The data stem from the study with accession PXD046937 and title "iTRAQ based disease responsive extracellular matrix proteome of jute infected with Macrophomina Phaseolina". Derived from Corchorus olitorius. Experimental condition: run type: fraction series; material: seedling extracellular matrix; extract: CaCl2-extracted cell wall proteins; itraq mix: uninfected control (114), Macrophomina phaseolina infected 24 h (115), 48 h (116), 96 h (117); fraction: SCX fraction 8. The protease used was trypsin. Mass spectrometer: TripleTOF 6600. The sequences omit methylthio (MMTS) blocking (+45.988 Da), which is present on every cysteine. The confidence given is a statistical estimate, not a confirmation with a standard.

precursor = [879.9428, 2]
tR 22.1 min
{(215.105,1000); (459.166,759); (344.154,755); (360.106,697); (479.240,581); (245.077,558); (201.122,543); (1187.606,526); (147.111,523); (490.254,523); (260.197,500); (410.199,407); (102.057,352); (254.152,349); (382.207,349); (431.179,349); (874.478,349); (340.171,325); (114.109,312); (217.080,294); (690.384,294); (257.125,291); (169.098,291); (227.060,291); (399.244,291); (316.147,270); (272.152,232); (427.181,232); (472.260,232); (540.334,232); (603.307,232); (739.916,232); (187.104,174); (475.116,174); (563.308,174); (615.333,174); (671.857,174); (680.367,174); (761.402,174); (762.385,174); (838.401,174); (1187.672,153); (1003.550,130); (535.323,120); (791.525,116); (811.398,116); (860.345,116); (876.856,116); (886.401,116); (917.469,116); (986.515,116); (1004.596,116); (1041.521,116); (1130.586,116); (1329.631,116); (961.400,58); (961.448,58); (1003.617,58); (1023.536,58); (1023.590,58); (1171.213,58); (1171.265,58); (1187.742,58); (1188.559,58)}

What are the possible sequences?
VDEDIGGAQLASIDDIK, probability 0.99

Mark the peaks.
immonium E 102.06
y(1) 147.11
a(2) 187.10
b(2) 215.11
GAQ internal 257.13
y(2) 260.20
a(3) 316.15
b(3) 344.15
DED internal 360.11
a(4) 431.18
b(4) 459.17
y(4) 490.25
y(6) 690.38
y(7) 761.40
y(8) 874.48
y(11) 1130.59
y(12) 1187.61

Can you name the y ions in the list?
y1, y2, y4, y6, y7, y8, y11 and y12.

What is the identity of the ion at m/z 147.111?
The identity of the m/z 147.111 peak is y(1): the last residue (K), charge 1+.

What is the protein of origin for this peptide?
glycerophosphodiester phosphodiesterase (COLO4_09755, A0A1R3KB24), residues 505 to 521.